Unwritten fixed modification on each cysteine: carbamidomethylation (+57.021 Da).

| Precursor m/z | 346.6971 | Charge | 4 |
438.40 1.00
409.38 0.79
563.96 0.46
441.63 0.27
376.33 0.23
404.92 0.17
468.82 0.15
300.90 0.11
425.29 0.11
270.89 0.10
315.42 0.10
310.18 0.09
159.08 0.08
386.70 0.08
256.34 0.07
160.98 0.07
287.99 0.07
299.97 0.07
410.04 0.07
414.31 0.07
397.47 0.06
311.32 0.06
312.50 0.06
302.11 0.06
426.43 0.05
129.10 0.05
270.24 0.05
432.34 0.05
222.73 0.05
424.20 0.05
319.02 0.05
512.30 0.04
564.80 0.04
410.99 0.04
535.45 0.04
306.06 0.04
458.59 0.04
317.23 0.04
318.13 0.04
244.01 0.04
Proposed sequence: ASVGFKAGVKEYK
Match confidence: 0.98
Mods: none
Monoisotopic mass: 1382.7558 Da
Mass error: +2.5 ppm
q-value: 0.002
Measured neutral mass: 1382.759 Da
Residues the ladder does not order: F5-E11, Y12-K13
Peak annotations:
438.40 1.00 y12^3
409.38 0.79 b9^2 or y11^3
563.96 0.46 y10^2
441.63 0.27 ?
376.33 0.23 y10^3
404.92 0.17 ?
468.82 0.15 ?
300.90 0.11 ?
425.29 0.11 ?
270.89 0.10 ?
315.42 0.10 b4
310.18 0.09 y2
159.08 0.08 b2
386.70 0.08 ?
256.34 0.07 ?
160.98 0.07 ?
287.99 0.07 ?
299.97 0.07 ?
410.04 0.07 ?
414.31 0.07 ?
397.47 0.06 ?
311.32 0.06 ?
312.50 0.06 ?
302.11 0.06 ?
426.43 0.05 ?
129.10 0.05 ?
270.24 0.05 ?
432.34 0.05 ?
222.73 0.05 ?
424.20 0.05 ?
319.02 0.05 ?
512.30 0.04 ?
564.80 0.04 ?
410.99 0.04 ?
535.45 0.04 y9^2
306.06 0.04 ?
458.59 0.04 ?
317.23 0.04 ?
318.13 0.04 ?
244.01 0.04 ?

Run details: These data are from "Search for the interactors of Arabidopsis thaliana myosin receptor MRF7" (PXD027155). Organism(s): Arabidopsis thaliana. Recorded for this sample: strain: Col-0; material: whole seedlings; genotype: wild type; treatment: GFP-Trap pull-down; time: 2 weeks; medium: half-strength MS agar; extract: GFP-Trap co-immunoprecipitate, in-gel trypsin digest. Peptides were generated by digestion with trypsin. Spectra were acquired by CID fragmentation; the instrument was LTQ Orbitrap Velos. Expect fragment mass errors of up to 0.5 m/z.